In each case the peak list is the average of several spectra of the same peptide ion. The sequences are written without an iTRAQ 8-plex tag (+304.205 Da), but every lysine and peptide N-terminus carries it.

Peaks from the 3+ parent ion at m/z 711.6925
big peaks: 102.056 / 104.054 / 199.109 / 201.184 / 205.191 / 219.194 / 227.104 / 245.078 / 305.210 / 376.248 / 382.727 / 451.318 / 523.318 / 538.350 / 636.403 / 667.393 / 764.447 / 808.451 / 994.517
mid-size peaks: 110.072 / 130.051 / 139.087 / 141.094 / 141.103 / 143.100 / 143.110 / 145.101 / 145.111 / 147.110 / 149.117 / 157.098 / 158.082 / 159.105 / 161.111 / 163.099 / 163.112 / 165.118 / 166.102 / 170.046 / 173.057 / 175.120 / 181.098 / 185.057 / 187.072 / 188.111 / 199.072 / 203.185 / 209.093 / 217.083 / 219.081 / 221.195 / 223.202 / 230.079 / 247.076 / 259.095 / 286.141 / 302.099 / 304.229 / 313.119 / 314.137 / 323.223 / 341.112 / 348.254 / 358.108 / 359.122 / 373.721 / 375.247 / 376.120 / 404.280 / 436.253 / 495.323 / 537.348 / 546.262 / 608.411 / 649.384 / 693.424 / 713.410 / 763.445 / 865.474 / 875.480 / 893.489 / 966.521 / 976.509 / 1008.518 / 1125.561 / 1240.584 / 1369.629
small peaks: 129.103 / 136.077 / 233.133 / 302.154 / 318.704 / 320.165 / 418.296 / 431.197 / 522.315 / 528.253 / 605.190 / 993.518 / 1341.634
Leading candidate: AFLGDGEMDEPESK (prob. 99%)
Modified residues: only the fixed ones; Molecular formula: C78[13C]14H145N21[15N]2O32S; Calculated monoisotopic mass: 2132.0557 Da; Source protein: Pyruvate dehydrogenase E1 component (aceE, P0AFG8); Location: 227-240; Stretches of unproven order: none
Fragment assignments: 451.318 -> y(1); 538.350 -> y(2); 667.393 -> y(3); 764.447 -> y(4); 382.727 -> y(4)^2; 893.489 -> y(5); 1008.518 -> y(6); 376.248 -> b(1); 523.318 -> b(2); 636.403 -> b(3); 693.424 -> b(4); 808.451 -> b(5); 865.474 -> b(6); 994.517 -> b(7); 1125.561 -> b(8); 1240.584 -> b(9); 1369.629 -> b(10); 649.384 -> y(3)-H2O; 373.721 -> y(4)-H2O^2; 875.480 -> y(5)-H2O; 976.509 -> b(7)-H2O; 348.254 -> a(1); 495.323 -> a(2); 608.411 -> a(3); 966.521 -> a(7); 1341.634 -> a(10); 173.057 -> internal GD; 187.072 -> internal GE; 199.072 -> internal ES-H2O; 199.109 -> internal EP-CO; 209.093 -> internal EP-H2O; 217.083 -> internal ES; 219.081 -> internal MD-CO; 227.104 -> internal EP; 230.079 -> internal GDG; 245.078 -> internal DE; 247.076 -> internal MD; 286.141 -> internal LGD; 302.099 -> internal DGE; 314.137 -> internal PES; 358.108 -> internal EMD-H2O; 359.122 -> internal GDGE; 376.120 -> internal EMD; 102.056 -> imm. E; 104.054 -> imm. M; 305.210 -> intact tag

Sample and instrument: The sample under study is from Escherichia coli. The data were collected using HCD fragmentation.